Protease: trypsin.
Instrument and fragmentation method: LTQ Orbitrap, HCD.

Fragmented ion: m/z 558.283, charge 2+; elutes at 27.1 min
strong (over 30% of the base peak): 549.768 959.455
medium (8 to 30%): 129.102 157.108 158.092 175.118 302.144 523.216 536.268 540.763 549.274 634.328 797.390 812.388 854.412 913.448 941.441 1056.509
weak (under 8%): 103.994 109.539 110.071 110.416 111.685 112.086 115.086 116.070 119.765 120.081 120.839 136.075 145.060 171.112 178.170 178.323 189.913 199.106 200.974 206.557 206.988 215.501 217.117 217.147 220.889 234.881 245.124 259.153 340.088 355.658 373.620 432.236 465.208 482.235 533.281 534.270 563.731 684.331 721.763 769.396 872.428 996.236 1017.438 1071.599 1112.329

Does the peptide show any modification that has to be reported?
No, nothing to report.

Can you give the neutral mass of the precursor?
Applying (m/z − 1.00728) × 2 yields 1114.551 Da.

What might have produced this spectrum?
RFQTTYGSR
How sure: confident
Also possible: none close

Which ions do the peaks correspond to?
  175.118 y1 +R
  482.235 y4 +YGS
  684.331 y6 +TT
  812.388 y7 +Q
  959.455 y8 +F
  432.236 b3 +RFQ
  533.281 b4 +T
  634.328 b5 +T
  797.390 b6 +Y
  854.412 b7 +G
  941.441 b8 +S
  157.108 y1-H2O
  158.092 y1-NH3
  245.124 y2-NH3
  302.144 y3-NH3
  465.208 y4-NH3
  769.396 a6
  913.448 a8
  549.274 precursor-H2O 2+
  549.768 precursor-NH3 2+
  145.060 int GS
  112.086 immonium R-NH3
  120.081 immonium F
  136.075 immonium Y

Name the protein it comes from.
Vesicle-associated membrane protein 7 (VAMP7, P51809), residues 85 to 93.

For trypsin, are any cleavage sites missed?
1, C-terminal to R1.

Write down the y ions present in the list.
y1, y4, y6, y7 and y8.